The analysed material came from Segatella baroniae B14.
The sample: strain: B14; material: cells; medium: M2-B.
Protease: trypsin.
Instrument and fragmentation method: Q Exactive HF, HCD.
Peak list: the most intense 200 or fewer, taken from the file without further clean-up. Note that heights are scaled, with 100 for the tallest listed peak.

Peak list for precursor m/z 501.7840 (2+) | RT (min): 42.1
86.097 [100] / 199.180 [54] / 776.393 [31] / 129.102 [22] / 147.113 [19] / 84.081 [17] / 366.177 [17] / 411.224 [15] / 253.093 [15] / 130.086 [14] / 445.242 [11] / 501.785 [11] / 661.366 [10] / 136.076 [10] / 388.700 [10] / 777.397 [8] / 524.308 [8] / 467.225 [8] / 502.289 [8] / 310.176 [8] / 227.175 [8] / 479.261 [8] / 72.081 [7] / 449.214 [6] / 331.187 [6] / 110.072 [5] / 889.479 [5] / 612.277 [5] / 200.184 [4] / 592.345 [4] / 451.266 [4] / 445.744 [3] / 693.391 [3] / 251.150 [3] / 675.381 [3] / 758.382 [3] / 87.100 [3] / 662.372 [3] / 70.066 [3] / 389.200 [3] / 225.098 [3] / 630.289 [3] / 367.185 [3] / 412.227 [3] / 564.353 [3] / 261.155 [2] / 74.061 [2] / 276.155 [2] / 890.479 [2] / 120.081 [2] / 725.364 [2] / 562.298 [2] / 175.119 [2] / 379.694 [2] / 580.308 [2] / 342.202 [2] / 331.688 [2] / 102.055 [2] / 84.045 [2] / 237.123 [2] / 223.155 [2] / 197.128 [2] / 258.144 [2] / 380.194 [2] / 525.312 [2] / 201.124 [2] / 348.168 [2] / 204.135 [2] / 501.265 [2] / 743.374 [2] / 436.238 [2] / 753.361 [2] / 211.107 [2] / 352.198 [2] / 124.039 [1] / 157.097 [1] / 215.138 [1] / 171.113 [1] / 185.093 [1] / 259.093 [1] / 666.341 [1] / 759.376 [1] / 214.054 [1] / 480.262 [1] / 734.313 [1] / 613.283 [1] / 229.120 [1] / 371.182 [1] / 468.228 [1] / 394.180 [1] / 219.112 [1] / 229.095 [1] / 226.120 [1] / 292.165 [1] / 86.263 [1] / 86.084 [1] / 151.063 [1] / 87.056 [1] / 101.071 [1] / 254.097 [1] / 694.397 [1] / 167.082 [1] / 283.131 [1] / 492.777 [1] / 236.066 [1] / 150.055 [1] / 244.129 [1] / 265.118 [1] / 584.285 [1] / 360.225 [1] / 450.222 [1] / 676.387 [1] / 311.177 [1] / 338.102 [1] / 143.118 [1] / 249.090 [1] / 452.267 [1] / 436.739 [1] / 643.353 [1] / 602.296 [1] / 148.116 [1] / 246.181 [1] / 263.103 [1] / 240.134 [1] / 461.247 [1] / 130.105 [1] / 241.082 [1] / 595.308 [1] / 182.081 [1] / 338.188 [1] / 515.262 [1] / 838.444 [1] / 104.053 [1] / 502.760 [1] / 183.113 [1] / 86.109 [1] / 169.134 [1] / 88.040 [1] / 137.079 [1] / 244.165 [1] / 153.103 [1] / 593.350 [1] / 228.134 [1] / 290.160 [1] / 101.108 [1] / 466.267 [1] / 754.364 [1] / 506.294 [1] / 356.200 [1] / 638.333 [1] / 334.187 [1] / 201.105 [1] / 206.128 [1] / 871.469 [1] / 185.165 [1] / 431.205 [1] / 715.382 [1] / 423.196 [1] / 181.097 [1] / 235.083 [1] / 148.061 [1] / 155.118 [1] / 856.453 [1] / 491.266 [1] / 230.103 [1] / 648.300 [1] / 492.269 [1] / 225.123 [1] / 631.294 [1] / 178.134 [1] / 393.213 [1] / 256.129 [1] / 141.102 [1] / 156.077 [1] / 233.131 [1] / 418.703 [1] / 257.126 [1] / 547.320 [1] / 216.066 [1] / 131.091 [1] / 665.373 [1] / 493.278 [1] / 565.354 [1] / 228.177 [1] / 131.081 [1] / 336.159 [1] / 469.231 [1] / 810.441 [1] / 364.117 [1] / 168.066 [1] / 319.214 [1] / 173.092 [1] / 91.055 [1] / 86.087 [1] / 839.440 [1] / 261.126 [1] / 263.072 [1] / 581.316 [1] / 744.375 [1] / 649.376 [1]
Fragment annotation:
  74.06 imm(T)
  84.08 imm(K-17)
  86.10 imm(L/I)
  88.04 imm(D)
  101.11 imm(K)
  110.07 imm(H)
  129.10 y1-18
  130.09 y1-17
  130.11 y1-18 13C
  131.09 y1-17 13C
  136.08 imm(Y)
  137.08 imm(Y) 13C
  147.11 y1
  148.12 y1 13C
  197.13 int. IT-18
  199.18 a2
  200.18 a2 13C
  201.12 int. ID-28
  215.14 int. IT
  223.16 int. HI-28
  225.10 int. DH-28
  227.18 b2
  228.18 b2 13C
  229.12 int. ID
  237.12 int. TY-28
  240.13 b4^2
  251.15 int. HI
  253.09 int. DH
  254.10 int. DH 13C
  265.12 int. TY
  292.17 y2-18
  310.18 y2
  311.18 y2 13C
  331.19 y5^2
  331.69 y5^2 13C
  334.19 int. HIT-18
  342.20 b3
  352.20 int. HIT
  366.18 int. IDH
  379.69 y6-18^2
  380.19 y6-18^2 13C
  388.70 y6^2
  389.20 y6^2 13C
  393.21 y3-18
  411.22 y3
  412.23 y3 13C
  436.24 y7-18^2
  436.74 y7-18^2 13C
  445.24 y7^2
  445.74 y7^2 13C
  451.27 a4
  452.27 a4 13C
  461.25 b4-18
  467.23 int. DHIT
  468.23 int. DHIT 13C
  469.23 int. DHIT 13C2
  479.26 b4
  480.26 b4 13C
  492.78 precursor-18^2
  493.28 precursor-18^2 13C
  501.79 precursor^2
  502.29 precursor^2 13C
  506.29 y4-18
  515.26 int. HITY
  524.31 y4
  525.31 y4 13C
  564.35 a5
  565.35 a5 13C
  592.35 b5
  593.35 b5 13C
  643.35 y5-18
  661.37 y5
  662.37 y5 13C
  675.38 b6-18
  676.39 b6-18 13C
  693.39 b6
  694.40 b6 13C
  758.38 y6-18
  776.39 y6
  777.40 y6 13C
  838.44 b7-18
  839.44 b7-18 13C
  856.45 b7
  871.47 y7-18
  889.48 y7
  890.48 y7 13C
Proposed peptides:
* LIDHITYK (prob. 99%)
Modifications: none
Formula: C47H75N11O13
Mass error: -1.1 ppm
Share of listed intensity explained: 80%
Bonds covered: 7 of 7
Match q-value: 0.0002
From protein: Pantothenate synthetase (panC, D8DWA8)
Location: 275-282
Protein's organism: Segatella baroniae
Observed mass: 1001.553 Da
Order not shown by the fragments: none